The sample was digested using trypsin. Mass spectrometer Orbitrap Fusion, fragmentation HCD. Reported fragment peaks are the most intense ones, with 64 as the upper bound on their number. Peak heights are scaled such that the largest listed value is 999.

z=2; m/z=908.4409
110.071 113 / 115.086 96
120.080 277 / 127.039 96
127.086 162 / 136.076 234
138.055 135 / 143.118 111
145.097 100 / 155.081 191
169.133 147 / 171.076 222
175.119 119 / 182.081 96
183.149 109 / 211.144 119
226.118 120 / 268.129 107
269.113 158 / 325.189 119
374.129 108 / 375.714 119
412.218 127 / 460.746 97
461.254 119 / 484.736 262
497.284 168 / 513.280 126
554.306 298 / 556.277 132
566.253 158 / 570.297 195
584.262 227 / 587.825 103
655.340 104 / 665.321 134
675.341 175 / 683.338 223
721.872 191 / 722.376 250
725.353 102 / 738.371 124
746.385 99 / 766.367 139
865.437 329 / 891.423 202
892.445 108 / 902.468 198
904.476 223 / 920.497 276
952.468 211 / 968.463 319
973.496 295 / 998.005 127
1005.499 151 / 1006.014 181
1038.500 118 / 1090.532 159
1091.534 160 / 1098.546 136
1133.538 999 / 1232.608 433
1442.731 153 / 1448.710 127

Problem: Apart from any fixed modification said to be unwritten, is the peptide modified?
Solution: Yes. Modification(s): carbamidomethylation on C9.

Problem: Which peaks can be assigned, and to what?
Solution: 182.08 is y1 +Y; 269.11 is y2 +S; 675.34 is y6; 746.39 is y7 +A; 902.47 is y9 +GV; 973.50 is y10 +A; 1133.54 is y11 +C(cam); 1232.61 is y12 +V; 1442.73 is y14 +PL; 721.87 is y14++; 374.13 is b5; 584.26 is b7 +PL; 683.34 is b8 +V; 1448.71 is b16; 566.25 is b7-H2O; 665.32 is b8-H2O; 655.34 is a8; 110.07 is imm H; 136.08 is imm Y; 722.38 is y14++ isotope

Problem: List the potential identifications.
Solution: GDSGGPLVC(cam)AGVAHGIVSY
Certainty: 99%

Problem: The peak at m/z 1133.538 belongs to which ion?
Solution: Ion: y11. m/z: 1133.538. Corresponds to the last 11 residues (CAGVAHGIVSY), charge 1+.

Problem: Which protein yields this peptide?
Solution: Mast cell protease 1 (Mcpt1, P09650), residues 200 to 218.

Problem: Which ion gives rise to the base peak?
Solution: The peak at m/z 1133.538 is y11: the last 11 residues (CAGVAHGIVSY), charge 1+.